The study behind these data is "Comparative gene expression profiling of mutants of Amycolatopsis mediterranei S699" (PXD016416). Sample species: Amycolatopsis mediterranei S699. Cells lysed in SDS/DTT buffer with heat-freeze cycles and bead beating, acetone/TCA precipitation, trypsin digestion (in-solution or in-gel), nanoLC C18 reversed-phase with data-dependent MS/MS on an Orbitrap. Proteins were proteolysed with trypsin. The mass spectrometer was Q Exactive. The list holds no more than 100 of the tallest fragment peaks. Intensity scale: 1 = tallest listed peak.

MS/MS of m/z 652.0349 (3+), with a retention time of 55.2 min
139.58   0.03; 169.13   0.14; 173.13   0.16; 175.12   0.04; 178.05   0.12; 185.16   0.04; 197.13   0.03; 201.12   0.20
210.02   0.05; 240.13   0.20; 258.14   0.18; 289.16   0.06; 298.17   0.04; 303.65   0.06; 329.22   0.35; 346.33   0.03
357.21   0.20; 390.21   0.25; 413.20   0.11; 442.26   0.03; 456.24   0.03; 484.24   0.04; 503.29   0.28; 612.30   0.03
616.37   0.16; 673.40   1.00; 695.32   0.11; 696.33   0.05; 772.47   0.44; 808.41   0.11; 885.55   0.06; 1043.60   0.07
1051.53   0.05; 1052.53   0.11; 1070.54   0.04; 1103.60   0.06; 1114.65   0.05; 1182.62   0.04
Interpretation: ISGVPVTDAAGTLVGIITNR (confidence 0.99)
Mods: none | Matched intensity: 82% | Protein: Inosine-5'-monophosphate dehydrogenase (guaB, A0A9R0NRH9) | Order not shown by the fragments: I1-S2, P5-A9, G11-T12
Annotated peaks: y1 +R (175.12); y2 +N (289.16); y3 +T (390.21); y4 +I (503.29); y5 +I (616.37); y6 +G (673.40); y7 +V (772.47); y8 +L (885.55); y10 +GT (1043.60); y11 +A (1114.65); b2 +IS (201.12); b3 +G (258.14); b4 +V (357.21); b13 (1182.62); b3-H2O (240.13); b12-H2O (1051.53); a2 (173.13); a4 (329.22); int VP-CO (169.13); int VP (197.13); int PVT (298.17); int PVTD (413.20); int PVTDA (484.24)